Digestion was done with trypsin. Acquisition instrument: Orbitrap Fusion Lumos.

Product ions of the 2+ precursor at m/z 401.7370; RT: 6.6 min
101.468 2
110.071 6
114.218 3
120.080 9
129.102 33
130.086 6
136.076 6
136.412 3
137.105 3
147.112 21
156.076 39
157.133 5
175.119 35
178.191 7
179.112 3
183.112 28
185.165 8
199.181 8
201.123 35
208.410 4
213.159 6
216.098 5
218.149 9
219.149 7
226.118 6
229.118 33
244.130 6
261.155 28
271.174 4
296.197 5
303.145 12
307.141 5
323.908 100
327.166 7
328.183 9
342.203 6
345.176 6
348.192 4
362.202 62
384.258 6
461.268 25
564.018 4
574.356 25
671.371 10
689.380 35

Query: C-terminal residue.
The residue is lysine (K).

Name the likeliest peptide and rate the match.
LDLVTNK - very strong, 99%

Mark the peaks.
147.112: y1 | 261.155: y2 | 362.202: y3 | 461.268: y4 | 574.356: y5 | 689.380: y6 | 229.118: b2 | 342.203: b3 | 129.102: y1-H2O | 130.086: y1-NH3 | 244.130: y2-NH3 | 345.176: y3-NH3 | 671.371: y6-H2O | 201.123: a2 | 185.165: int. LV-CO | 213.159: int. LV | 216.098: int. TN | 328.183: int. DLV

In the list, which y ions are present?
y1, y2, y3, y4, y5 and y6.

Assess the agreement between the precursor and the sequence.
Theoretical m/z = 401.7371, thus error = -0.2 ppm.

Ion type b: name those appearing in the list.
b2 and b3.